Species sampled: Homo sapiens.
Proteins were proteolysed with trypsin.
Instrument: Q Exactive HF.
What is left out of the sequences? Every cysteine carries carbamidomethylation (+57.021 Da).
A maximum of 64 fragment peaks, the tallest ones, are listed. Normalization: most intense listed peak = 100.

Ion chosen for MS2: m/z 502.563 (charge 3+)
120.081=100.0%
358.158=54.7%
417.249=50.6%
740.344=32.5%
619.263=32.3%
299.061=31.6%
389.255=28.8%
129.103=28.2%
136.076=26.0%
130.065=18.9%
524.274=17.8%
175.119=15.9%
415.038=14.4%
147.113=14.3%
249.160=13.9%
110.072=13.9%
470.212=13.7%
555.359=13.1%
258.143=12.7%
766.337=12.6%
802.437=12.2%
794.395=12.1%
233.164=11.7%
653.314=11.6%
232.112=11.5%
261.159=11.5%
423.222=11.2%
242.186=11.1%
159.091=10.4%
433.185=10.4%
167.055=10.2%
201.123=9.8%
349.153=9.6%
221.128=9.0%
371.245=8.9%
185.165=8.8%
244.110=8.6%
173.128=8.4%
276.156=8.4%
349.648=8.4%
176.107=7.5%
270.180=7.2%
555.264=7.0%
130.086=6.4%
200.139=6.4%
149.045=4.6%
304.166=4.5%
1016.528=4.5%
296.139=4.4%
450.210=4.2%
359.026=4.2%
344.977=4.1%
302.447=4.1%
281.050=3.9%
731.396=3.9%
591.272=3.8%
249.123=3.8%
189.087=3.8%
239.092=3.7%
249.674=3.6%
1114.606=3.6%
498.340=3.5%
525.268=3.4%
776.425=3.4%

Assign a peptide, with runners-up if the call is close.
M[+15.9949]REWFSETFQ[+0.9840]K
Reliability: good

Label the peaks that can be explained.
ion	m/z
imm F	120.081
y6	740.344
b4	619.263
y1-H2O	129.103
y4	524.274
y1	147.113
y2-H2O	258.143
b5	766.337
y5	653.314
y3	423.222
imm W	159.091
b3	433.185
y2	276.156
b4-CH4SO	555.264
y1-NH3	130.086
a4	591.272

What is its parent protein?
Apolipoprotein C-I (APOC1, P02654), residues 64 to 74.

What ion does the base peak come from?
The peak at m/z 120.081 belongs to imm F, i.e. the immonium ion of phenylalanine.

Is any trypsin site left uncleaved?
The peptide has 1, after R2.

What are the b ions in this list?
b3, b4 and b5.